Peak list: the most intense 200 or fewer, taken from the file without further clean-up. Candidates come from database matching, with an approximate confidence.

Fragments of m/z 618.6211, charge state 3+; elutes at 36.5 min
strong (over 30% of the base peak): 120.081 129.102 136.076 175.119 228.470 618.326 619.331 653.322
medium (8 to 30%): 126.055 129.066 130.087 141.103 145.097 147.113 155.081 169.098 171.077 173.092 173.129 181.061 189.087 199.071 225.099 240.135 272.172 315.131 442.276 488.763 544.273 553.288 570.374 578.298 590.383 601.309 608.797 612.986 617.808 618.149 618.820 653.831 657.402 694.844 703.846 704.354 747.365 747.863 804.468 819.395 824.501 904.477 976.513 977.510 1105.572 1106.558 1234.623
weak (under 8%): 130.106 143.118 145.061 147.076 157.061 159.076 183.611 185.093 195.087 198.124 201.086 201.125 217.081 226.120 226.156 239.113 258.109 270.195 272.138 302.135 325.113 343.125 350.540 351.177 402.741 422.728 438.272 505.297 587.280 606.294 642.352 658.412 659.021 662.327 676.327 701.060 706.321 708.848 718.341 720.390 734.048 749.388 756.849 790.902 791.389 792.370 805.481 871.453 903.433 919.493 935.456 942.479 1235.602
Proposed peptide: ESGSSTAEEGDFSKGPIR
ID confidence: confident
Also possible: nothing close
PTMs: none
Calculated mass: 1852.8439 Da
Precursor error: -1.3 ppm
Bond coverage: 13 of 17
Source protein: RE1-silencing transcription factor (REST, Q13127)
Location: 200-217
Taxon: Homo sapiens
Annotation: 175.119 -> y1, 442.276 -> y4, 570.374 -> y5, 657.402 -> y6, 804.468 -> y7, 402.741 -> y7(2+), 919.493 -> y8, 976.513 -> y9, 488.763 -> y9(2+), 1105.572 -> y10, 553.288 -> y10(2+), 1234.623 -> y11, 653.322 -> y12(2+), 703.846 -> y13(2+), 747.365 -> y14(2+), 819.395 -> y16(2+), 217.081 -> b2, 544.273 -> y10-H2O(2+), 608.797 -> y11-H2O(2+), 694.844 -> y13-H2O(2+), 199.071 -> b2-H2O, 343.125 -> b4-H2O, 189.087 -> a2, 302.135 -> internal TAE, 120.081 -> immonium F, 658.412 -> y6 iso1, 704.354 -> y13(2+) iso1, 747.863 -> y14(2+) iso1, 977.510 -> y9 iso1

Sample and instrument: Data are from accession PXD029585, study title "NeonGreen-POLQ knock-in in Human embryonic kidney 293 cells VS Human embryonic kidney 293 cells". Species of origin: Homo sapiens. Recorded for this sample: strain: HEK-293T; material: nuclear extract; extract: mNeonGreen-Trap immunoprecipitation. Digestion of the proteins employed trypsin. These are HCD spectra acquired on Orbitrap Exploris 480.